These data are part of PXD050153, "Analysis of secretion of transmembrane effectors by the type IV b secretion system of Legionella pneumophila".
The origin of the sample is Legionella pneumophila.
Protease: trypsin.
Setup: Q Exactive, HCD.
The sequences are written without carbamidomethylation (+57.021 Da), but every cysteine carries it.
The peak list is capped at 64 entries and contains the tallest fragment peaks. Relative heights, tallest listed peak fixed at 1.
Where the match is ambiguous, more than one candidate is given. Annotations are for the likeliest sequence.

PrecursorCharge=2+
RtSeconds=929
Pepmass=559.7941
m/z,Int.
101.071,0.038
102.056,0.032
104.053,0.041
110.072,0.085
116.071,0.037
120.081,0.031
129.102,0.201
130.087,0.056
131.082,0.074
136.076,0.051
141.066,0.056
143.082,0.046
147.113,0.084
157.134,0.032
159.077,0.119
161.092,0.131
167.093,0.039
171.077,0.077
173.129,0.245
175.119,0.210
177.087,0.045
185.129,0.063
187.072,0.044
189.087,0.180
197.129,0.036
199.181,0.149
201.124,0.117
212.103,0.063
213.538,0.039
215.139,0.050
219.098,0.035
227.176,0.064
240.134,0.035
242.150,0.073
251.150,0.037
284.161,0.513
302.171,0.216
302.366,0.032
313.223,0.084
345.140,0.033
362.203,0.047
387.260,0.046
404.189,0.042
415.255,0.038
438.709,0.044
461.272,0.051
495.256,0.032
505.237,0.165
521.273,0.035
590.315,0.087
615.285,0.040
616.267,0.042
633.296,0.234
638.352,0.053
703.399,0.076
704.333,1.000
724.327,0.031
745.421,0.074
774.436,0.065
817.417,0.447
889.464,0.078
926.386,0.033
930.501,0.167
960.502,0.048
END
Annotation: 175.119 [y1+ +R] | 404.189 [y3+ +ND] | 505.237 [y4+ +T] | 633.296 [y5+ +Q] | 704.333 [y6+ +A] | 817.417 [y7+ +I] | 930.501 [y8+ +L] | 189.087 [b2+ +TS] | 302.171 [b3+ +L] | 415.255 [b4+ +I] | 615.285 [y5-H2O+] | 616.267 [y5-NH3+] | 171.077 [b2-H2O+] | 284.161 [b3-H2O+] | 161.092 [a2+] | 387.260 [a4+] | 157.134 [internal IA-CO] | 173.129 [internal SL-CO] | 185.129 [internal IA] | 199.181 [internal LI-CO] | 201.124 [internal SL] | 227.176 [internal LI] | 101.071 [imm. Q]
Proposed peptide: TSLIAQTNDR (prob. 99%)
PTMs: none
Theoretical neutral mass: 1117.5728 Da
Precursor mass error: +0.8 ppm
Matched intensity: 65%
Backbone bonds with an ion: 7 of 9
Protein match: Phosphocholine hydrolase Lem3 (lem3, Q5ZXN5)